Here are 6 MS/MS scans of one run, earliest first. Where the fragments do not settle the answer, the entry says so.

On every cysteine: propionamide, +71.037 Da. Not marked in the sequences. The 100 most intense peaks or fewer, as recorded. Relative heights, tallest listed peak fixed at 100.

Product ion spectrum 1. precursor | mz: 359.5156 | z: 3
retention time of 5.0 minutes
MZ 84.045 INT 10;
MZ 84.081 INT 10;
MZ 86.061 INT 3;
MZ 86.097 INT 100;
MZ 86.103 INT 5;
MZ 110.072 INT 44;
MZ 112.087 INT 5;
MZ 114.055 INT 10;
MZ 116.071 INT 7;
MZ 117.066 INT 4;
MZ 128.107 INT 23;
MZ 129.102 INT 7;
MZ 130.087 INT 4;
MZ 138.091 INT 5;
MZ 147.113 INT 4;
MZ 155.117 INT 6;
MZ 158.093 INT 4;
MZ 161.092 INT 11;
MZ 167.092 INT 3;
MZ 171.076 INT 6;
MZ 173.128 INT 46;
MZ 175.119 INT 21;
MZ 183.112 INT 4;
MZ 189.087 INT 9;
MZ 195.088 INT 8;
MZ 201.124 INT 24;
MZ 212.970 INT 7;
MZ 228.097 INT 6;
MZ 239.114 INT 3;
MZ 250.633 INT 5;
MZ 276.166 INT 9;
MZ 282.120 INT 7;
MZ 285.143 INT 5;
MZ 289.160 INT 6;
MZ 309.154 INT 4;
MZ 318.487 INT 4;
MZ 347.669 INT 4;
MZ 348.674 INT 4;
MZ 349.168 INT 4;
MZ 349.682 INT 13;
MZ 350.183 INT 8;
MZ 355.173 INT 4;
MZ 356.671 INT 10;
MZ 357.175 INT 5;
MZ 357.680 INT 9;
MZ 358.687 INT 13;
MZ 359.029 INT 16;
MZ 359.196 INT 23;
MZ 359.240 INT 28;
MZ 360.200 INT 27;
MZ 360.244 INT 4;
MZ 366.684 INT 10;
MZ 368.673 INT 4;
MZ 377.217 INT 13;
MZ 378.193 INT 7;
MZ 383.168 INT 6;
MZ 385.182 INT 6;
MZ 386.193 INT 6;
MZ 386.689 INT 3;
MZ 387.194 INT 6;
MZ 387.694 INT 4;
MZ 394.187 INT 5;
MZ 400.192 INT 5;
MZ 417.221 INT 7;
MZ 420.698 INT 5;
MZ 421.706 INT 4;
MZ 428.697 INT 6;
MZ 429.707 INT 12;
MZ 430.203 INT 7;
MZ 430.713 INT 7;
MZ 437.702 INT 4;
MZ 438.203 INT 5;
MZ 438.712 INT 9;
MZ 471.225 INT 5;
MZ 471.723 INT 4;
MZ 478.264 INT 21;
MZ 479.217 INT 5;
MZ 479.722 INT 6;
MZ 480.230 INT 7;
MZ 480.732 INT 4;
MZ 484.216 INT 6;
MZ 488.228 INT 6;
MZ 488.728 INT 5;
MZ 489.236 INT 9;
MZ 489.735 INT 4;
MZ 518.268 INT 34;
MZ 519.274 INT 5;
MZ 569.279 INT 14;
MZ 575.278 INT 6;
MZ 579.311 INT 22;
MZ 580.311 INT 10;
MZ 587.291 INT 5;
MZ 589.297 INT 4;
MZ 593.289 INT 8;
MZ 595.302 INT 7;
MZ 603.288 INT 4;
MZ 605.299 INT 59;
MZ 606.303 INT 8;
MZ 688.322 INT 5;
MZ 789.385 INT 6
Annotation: 175.119 = y1 +R; 276.166 = y2 +T; 377.217 = y3 +T; 478.264 = y4 +T; 579.311 = y5 +T; 366.684 = y6 2+ +H[+15.9949]; 789.385 = y7 +G; 438.712 = y8 2+ +S; 489.236 = y9 2+ +T; 201.124 = b2 +VT; 158.093 = y1-NH3; 357.680 = y6-H2O 2+; 386.193 = y7-H2O 2+; 386.689 = y7-NH3 2+; 429.707 = y8-H2O 2+; 430.203 = y8-NH3 2+; 480.230 = y9-H2O 2+; 183.112 = b2-H2O; 173.128 = a2; 110.072 = immonium H; 112.087 = immonium R-NH3; 480.732 = y9-H2O 2+ isotope; 489.735 = y9 2+ isotope; 580.311 = y5 isotope
Putative peptide: VTSGH[+15.9949]TTTTR
Certainty: leaning, 75%
Alternatives: something unlisted [doubtful, 25%]

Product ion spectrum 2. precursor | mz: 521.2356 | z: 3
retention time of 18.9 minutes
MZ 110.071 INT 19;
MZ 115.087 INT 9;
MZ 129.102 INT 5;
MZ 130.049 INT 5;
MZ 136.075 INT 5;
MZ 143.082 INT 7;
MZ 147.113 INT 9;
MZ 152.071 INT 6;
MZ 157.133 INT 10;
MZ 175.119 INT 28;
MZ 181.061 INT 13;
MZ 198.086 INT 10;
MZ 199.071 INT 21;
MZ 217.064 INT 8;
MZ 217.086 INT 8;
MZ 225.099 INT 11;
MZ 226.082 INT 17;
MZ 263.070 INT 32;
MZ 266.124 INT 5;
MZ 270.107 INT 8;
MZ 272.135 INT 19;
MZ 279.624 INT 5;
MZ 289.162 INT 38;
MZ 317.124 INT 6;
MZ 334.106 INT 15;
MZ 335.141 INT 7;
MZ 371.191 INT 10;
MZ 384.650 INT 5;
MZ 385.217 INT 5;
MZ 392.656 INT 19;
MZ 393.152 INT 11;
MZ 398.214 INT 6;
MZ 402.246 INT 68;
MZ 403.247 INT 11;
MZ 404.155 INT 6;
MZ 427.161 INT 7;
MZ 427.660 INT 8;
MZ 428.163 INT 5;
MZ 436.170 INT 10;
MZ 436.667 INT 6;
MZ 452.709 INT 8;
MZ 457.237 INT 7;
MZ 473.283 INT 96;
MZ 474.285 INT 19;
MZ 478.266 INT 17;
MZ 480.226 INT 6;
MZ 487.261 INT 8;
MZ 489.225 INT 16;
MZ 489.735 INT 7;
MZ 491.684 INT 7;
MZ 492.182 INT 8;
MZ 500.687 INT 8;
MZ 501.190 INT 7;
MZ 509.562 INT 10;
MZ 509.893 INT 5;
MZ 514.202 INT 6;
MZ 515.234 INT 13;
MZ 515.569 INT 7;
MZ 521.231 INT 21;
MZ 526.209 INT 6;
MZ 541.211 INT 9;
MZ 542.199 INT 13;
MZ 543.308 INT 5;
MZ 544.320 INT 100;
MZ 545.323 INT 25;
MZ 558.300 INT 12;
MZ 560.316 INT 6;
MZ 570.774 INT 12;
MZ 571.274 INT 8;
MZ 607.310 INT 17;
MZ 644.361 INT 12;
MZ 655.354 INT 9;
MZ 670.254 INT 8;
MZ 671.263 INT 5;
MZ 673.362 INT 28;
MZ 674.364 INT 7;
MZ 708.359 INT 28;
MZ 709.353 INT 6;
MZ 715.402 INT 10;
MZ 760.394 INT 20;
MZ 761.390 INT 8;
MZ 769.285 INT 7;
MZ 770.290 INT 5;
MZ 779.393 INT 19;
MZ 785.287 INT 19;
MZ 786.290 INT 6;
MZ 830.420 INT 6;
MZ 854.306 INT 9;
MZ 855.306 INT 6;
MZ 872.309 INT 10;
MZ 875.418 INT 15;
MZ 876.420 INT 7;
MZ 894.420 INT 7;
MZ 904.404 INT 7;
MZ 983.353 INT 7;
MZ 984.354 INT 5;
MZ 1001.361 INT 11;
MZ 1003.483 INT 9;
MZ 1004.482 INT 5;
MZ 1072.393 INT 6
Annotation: -
Putative peptide: no reliable match

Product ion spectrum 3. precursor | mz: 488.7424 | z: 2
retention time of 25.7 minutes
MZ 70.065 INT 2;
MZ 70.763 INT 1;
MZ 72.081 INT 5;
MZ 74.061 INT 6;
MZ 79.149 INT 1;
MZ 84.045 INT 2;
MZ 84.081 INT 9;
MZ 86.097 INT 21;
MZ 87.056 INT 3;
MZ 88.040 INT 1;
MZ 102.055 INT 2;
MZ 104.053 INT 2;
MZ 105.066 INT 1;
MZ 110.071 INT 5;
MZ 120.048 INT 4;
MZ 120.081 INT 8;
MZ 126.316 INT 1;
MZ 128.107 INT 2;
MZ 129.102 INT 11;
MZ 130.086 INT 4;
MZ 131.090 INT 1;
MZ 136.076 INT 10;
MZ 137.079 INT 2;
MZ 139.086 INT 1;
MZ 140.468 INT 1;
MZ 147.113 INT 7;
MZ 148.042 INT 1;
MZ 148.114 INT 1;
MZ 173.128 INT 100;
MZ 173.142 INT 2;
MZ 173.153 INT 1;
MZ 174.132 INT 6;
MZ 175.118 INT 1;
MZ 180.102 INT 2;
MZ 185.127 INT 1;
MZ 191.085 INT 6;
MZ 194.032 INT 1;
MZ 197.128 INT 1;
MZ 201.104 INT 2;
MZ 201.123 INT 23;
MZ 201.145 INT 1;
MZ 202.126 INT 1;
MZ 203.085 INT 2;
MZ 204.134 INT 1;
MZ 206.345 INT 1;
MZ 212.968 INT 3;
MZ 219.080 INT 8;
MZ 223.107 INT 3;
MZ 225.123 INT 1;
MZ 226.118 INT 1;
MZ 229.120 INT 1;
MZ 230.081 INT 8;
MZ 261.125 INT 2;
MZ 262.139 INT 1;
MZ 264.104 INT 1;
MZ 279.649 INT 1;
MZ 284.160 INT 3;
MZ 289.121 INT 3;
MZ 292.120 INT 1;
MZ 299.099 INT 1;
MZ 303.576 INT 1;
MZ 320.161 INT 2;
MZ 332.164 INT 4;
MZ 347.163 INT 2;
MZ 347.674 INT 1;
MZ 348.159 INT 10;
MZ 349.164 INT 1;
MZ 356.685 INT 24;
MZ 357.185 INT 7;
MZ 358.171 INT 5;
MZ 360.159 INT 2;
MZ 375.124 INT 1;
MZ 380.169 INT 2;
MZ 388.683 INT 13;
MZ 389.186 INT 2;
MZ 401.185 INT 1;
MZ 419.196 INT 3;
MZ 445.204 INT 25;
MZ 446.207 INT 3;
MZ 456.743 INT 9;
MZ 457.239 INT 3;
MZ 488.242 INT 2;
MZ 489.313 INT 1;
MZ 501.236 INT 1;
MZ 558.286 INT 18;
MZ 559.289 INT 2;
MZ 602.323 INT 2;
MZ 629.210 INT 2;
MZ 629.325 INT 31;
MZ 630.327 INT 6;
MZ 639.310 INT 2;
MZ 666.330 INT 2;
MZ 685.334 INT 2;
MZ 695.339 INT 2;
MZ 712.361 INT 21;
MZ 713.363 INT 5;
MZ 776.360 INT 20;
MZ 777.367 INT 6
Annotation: 147.113 = y1 +K; 204.134 = y2 +G; 358.171 = y4 +D[-18.0106]G; 445.204 = y5 +S; 223.107 = y5 2+; 558.286 = y6 +L; 279.649 = y6 2+; 629.325 = y7 +A; 776.360 = y8 +M[+15.9949]; 388.683 = y8 2+; 201.123 = b2 +SI; 348.159 = b3 +M[+15.9949]; 419.196 = b4 +A; 129.102 = y1-H2O; 130.086 = y1-NH3; 712.361 = y8-CH4SO; 356.685 = y8-CH4SO 2+; 380.169 = y8-NH3 2+; 284.160 = b3-CH4SO; 401.185 = b4-H2O; 173.128 = a2; 320.161 = a3; 456.743 = precursor-CH4SO 2+; 185.127 = internal AL; 191.085 = internal M[+15.9949]A-CO; 219.080 = internal M[+15.9949]A; 261.125 = internal IM[+15.9949]; 299.099 = internal SD[-18.0106]GG; 332.164 = internal IM[+15.9949]A; 84.081 = immonium K-NH3; 86.097 = immonium L/I; 104.053 = immonium M; 131.090 = y1-NH3 isotope; 148.114 = y1 isotope; 174.132 = a2 isotope; 202.126 = b2 isotope; 349.164 = b3 isotope; 357.185 = y8-CH4SO 2+ isotope; 389.186 = y8 2+ isotope; 446.207 = y5 isotope; 559.289 = y6 isotope; 630.327 = y7 isotope; 713.363 = y8-CH4SO isotope; 777.367 = y8 isotope
Putative peptide: SIM[+15.9949]ALSD[-18.0106]GGK
Certainty: fairly confident, 85%
Alternatives: something unlisted [doubtful, 15%]
Theoretical neutral mass: 975.4695 Da | Precursor error: +0.7 ppm | Backbone bonds with an ion: 7 of 9 | Taxon: Bos taurus

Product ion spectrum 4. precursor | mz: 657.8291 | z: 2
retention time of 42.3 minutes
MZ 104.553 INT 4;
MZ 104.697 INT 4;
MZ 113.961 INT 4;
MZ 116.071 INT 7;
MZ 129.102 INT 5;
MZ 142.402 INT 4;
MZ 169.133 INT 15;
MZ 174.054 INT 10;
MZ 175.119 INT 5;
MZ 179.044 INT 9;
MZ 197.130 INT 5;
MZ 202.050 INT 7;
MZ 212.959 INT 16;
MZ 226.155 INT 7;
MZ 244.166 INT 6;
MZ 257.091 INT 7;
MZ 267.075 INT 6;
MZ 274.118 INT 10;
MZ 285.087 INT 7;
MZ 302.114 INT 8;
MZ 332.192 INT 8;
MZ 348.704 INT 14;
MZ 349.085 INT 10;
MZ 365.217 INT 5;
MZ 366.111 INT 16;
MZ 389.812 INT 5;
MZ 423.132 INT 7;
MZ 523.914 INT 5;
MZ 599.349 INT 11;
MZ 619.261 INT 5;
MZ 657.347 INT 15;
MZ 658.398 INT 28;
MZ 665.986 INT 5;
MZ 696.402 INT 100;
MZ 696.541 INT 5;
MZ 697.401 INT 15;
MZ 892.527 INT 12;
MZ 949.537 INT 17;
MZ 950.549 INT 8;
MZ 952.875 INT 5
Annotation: 332.192 = y3 +NAK; 599.349 = y6 +PAV; 696.402 = y7 +P; 348.704 = y7 2+; 892.527 = y9 +PV; 949.537 = y10 +G; 366.111 = b2 +W[+31.9898]M[+15.9949]; 423.132 = b3 +G; 129.102 = y1-H2O; 302.114 = b2-CH4SO; 169.133 = internal PV-CO; 197.130 = internal PV; 365.217 = internal VPPA; 697.401 = y7 isotope
Putative peptide: W[+31.9898]M[+15.9949]GPVPPAVNAK
Certainty: tentative, 40%
Alternatives: something unlisted [tentative, 60%]

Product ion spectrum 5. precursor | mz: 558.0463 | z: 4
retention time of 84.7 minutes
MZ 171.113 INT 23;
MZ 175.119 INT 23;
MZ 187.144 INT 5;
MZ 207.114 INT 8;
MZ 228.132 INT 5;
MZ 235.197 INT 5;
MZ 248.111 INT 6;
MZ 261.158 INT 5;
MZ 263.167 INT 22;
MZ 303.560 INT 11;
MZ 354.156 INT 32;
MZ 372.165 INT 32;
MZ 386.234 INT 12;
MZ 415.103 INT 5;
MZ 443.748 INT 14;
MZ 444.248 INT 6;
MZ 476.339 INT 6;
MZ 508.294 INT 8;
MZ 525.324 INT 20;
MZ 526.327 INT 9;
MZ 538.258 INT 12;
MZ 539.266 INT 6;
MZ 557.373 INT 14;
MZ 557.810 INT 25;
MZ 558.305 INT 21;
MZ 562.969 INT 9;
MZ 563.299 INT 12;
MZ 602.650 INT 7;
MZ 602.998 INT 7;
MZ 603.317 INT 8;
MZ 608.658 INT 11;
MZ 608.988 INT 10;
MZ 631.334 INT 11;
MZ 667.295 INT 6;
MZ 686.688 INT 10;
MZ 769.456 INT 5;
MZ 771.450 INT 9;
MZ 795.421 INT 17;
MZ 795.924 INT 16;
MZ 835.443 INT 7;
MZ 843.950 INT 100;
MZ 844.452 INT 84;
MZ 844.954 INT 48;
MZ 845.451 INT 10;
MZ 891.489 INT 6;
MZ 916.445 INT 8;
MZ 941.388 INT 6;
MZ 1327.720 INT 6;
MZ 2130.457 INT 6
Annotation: 175.119 = y1 +R; 525.324 = y4 +PPR; 263.167 = y4 2+; 771.450 = y6 +FV; 386.234 = y6 2+; 443.748 = y7 2+ +D; 631.334 = y10 2+ +FLD; 795.421 = y14 2+; 843.950 = y15 2+ +P; 562.969 = y15 3+; 608.658 = y16 3+ +H; 686.688 = y18 3+ +SF; 171.113 = b2 +AV; 508.294 = y4-NH3; 835.443 = y15-NH3 2+; 228.132 = internal GGL; 261.158 = internal FL; 354.156 = internal SFH-H2O; 372.165 = internal SFH; 444.248 = y7 2+ isotope; 526.327 = y4 isotope; 563.299 = y15 3+ isotope; 608.988 = y16 3+ isotope; 795.924 = y14 2+ isotope; 844.452 = y15 2+ isotope; 844.954 = y15 2+ 2nd isotope; 845.451 = y15 2+ 3rd isotope
Putative peptide: AVSFHPGGLTFLDDFVPPRR selected as M+1
Certainty: fairly confident, 90%
Alternatives: nothing close
Theoretical neutral mass: 2227.1538 Da | Backbone bonds with an ion: 9 of 19 | Taxon: Bos taurus

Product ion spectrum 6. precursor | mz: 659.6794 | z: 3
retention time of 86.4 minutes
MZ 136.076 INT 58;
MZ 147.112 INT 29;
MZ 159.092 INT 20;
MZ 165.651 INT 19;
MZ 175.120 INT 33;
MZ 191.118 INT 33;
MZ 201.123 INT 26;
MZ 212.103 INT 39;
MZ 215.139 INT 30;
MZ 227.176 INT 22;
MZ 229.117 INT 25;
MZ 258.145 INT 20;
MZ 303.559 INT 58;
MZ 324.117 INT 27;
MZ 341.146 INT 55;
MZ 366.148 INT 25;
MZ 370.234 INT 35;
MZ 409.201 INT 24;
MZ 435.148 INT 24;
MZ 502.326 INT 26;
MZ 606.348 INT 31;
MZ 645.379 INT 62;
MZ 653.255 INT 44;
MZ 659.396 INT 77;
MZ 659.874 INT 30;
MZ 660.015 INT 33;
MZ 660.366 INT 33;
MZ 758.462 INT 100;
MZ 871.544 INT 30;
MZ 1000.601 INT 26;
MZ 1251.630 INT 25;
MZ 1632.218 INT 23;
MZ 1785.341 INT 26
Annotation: 147.112 = y1 +K; 502.326 = y4 +LLE; 645.379 = y5 +E[+14.0157]; 758.462 = y6 +I; 871.544 = y7 +L; 1000.601 = y8 +E; 606.348 = y10 2+ +PN; 366.148 = b3 +AFM[+15.9949]; 653.255 = b6 +TAD; 258.145 = y2-H2O; 191.118 = a2; 201.123 = internal DL-CO; 212.103 = internal PN; 227.176 = internal LI; 229.117 = internal DL; 341.146 = internal PNE; 370.234 = internal LIE[+14.0157]
Putative peptide: AFM[+15.9949]TADLPNELIE[+14.0157]LLEK
Certainty: fairly confident, 90%
Alternatives: nothing close
Theoretical neutral mass: 1976.0176 Da | Precursor error: -0.6 ppm | Backbone bonds with an ion: 9 of 16 | Taxon: Bos taurus

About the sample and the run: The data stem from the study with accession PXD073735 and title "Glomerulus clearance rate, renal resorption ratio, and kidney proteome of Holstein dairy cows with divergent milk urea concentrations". This one is from Bos taurus. Sample details: strain: German Holstein; material: kidney cortex and medulla; medium: total mixed ration, 15% crude protein. Peptides were produced with trypsin as the protease. Spectra were acquired on Q Exactive HF.